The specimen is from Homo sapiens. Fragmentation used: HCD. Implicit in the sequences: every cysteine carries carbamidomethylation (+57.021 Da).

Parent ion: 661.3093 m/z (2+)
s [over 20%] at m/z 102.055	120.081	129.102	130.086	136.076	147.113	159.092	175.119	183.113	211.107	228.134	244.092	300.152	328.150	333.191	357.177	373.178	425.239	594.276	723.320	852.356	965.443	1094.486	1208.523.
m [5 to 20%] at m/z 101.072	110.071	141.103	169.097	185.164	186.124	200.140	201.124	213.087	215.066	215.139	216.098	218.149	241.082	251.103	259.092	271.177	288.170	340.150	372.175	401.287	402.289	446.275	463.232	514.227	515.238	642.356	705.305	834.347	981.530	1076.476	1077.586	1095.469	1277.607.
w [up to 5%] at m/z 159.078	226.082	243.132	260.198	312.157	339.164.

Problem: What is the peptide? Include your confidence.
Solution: {"INEIEEMGGMAK": "99%"}

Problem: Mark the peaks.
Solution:
102.055 → imm E
129.102 → y1-H2O
130.086 → y1-NH3
147.113 → y1
200.140 → a2
201.124 → y2-NH3
211.107 → b2-NH3
215.139 → int. EI-CO
216.098 → int. NE-CO
218.149 → y2
226.082 → int. NE-H2O
228.134 → b2
241.082 → int. EE-H2O
243.132 → int. EI
244.092 → int. NE
259.092 → int. EE
339.164 → b3-H2O
340.150 → b3-NH3
357.177 → b3
372.175 → int. EIE
463.232 → y5
594.276 → y6
705.305 → y7-H2O
723.320 → y7
834.347 → y8-H2O
852.356 → y8
965.443 → y9
1076.476 → y10-H2O
1094.486 → y10
1208.523 → y11